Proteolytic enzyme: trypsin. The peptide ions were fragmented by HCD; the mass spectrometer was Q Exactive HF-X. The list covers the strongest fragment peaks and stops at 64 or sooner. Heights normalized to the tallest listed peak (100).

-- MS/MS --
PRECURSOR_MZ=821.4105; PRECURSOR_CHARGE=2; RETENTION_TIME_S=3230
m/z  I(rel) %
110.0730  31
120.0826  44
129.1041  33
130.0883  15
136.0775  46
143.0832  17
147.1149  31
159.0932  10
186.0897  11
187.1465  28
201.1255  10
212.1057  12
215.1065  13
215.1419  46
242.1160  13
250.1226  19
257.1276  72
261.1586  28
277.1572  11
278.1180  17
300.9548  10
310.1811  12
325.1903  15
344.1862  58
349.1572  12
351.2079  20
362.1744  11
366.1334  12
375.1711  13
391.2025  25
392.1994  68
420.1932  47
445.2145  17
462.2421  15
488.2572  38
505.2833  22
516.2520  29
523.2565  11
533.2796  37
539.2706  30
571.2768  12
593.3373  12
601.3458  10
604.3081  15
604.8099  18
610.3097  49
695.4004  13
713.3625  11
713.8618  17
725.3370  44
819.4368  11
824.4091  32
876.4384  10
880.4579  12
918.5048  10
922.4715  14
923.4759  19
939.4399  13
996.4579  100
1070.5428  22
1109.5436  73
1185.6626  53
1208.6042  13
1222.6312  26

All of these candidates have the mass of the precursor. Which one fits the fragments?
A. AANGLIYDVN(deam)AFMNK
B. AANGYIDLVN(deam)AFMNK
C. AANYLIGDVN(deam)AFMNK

Best fit: C

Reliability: 0.99
Interpreted peaks:
  147.1149 y1
  261.1586 y2
  392.1994 y3
  539.2706 y4
  610.3097 y5
  725.3370 y6
  824.4091 y7
  939.4399 y8
  996.4579 y9
  1109.5436 y10
  1222.6312 y11
  143.0832 b2
  257.1276 b3
  420.1932 b4
  533.2796 b5
  129.1041 y1-H2O
  130.0883 y1-NH3
  375.1711 y3-NH3
  516.2520 b5-NH3
  505.2833 a5
  186.0897 int. AN
  215.1065 int. DV
  250.1226 int. NY-CO
  277.1572 int. YL
  278.1180 int. NY
  349.1572 int. ANY
  391.2025 int. NYL
  462.2421 int. ANYL
  120.0826 imm(F)
  136.0775 imm(Y)